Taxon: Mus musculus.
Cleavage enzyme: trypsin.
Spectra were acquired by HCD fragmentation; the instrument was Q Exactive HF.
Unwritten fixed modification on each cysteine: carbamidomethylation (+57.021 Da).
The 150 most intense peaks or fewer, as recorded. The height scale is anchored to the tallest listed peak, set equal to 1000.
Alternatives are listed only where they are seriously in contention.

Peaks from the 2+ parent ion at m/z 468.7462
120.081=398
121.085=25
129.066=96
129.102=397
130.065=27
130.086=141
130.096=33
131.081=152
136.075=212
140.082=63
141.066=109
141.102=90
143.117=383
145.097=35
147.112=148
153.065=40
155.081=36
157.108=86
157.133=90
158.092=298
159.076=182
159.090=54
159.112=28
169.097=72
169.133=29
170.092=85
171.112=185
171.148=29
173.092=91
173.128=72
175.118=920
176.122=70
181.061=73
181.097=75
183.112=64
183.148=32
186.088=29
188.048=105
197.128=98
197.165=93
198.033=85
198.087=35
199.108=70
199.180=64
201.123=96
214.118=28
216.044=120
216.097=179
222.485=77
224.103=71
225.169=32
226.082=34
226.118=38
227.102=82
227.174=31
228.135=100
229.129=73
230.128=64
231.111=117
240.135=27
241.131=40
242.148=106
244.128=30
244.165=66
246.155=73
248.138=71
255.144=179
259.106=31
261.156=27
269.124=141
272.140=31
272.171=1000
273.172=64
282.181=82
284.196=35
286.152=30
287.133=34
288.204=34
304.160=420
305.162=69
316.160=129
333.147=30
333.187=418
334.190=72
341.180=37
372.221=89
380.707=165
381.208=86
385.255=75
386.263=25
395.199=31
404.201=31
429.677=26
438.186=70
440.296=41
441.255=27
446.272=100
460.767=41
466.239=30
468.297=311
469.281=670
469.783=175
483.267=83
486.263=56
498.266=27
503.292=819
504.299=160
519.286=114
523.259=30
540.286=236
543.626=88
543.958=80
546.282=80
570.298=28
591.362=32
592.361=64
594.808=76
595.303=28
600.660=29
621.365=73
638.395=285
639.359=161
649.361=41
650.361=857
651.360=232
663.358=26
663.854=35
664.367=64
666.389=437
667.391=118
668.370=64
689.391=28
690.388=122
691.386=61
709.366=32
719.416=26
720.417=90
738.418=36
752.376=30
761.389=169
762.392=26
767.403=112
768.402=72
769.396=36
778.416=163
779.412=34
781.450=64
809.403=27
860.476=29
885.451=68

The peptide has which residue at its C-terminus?
Arginine (R)

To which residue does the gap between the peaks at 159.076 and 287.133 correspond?
The gap comes to 128.057. The residue that fits is glutamine (Q), residue mass 128.059.

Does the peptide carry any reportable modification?
Nope.

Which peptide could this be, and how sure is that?
ASQFGISAR
Conf.: secure
Runners-up: n/a

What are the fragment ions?
175.12 -> y1; 650.36 -> y6; 503.29 -> y5; 333.19 -> y3; 120.08 -> immonium F; 158.09 -> y1-NH3; 651.36 -> y6 isotope; 159.08 -> b2; 761.39 -> y7-NH3; 380.71 -> y7-H2O^2; 778.42 -> y7; 504.30 -> y5 isotope; 131.08 -> a2; 269.12 -> b3-H2O; 316.16 -> y3-NH3; 141.07 -> b2-H2O; 446.27 -> y4; 157.11 -> y1-H2O; 381.21 -> y7-H2O^2 isotope; 246.16 -> y2; 229.13 -> y2-NH3; 334.19 -> y3 isotope; 176.12 -> y1 isotope; 486.26 -> y5-NH3; 779.41 -> y7 isotope; 287.13 -> b3; 762.39 -> y7-NH3 isotope; 121.09 -> immonium F isotope

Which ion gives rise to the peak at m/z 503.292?
That's y5 at m/z 503.292, in other words the last 5 residues (GISAR), charge 1+.

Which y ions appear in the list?
y1, y2, y3, y4, y5, y6 and y7.